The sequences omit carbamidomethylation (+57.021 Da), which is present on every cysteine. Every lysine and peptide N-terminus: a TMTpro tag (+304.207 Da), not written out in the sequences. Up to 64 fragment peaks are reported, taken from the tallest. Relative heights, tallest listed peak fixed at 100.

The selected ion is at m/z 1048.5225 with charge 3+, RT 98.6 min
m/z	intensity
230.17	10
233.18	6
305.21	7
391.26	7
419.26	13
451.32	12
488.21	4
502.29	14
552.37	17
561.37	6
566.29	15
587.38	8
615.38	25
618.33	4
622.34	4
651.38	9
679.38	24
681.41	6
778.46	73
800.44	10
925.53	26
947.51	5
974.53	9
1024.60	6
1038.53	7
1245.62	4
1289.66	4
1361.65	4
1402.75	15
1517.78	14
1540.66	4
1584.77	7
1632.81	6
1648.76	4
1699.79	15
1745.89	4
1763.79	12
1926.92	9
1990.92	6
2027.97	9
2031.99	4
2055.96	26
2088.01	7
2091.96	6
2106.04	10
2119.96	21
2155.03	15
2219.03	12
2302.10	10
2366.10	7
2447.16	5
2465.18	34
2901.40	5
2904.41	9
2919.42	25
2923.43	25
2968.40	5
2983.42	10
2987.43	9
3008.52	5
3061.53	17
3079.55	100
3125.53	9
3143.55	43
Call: NM(+15.99)IPFDQMTIDDLNEVFPETK plus a sodium ion in place of a proton (+21.982 Da), site not determined
Match confidence: 90%
Runners-up: nothing close
Species: Rattus norvegicus
Observed mass: 3142.546 Da
Explained peaks: y(1) at 451.32 | y(2) at 552.37 | y(3) at 681.41 | y(4) at 778.46 | y(5) at 925.53 | y(6) at 1024.60 | y(11) at 1632.81 | y(12) at 1745.89 | y(15) at 2106.04 | y(18) at 2465.18 | b(1) at 419.26 | b(2) at 566.29 | b(3) at 679.38 | b(6) at 1038.53 | b(11) at 1648.76 | b(12) at 1763.79 | b(14) at 1990.92 | b(15) at 2119.96 | b(16) at 2219.03 | b(17) at 2366.10 | y(15)-H2O at 2088.01 | y(18)-H2O at 2447.16 | b(2)-CH4SO at 502.29 | b(3)-CH4SO at 615.38 | b(6)-CH4SO at 974.53 | b(11)-CH4SO at 1584.77 | b(12)-CH4SO at 1699.79 | b(14)-CH4SO at 1926.92 | b(15)-CH4SO at 2055.96 | b(16)-CH4SO at 2155.03 | b(17)-CH4SO at 2302.10 | a(1) at 391.26 | a(3) at 651.38 | a(15) at 2091.96 | p at 3143.55 | PFDQ internal at 488.21 | cleaved tag at 305.21

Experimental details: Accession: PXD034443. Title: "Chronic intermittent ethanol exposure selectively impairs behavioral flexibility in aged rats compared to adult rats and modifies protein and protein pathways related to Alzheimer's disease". The sample derives from Rattus norvegicus. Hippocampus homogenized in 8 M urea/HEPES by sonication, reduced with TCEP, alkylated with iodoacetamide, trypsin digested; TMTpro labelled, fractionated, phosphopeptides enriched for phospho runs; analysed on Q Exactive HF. The sample: material: hippocampus; time: aged (70 weeks old at start); tmt mix: ethanol gavage and water gavage rats; fraction: 22. Proteins were digested with trypsin. Recorded on Q Exactive HF.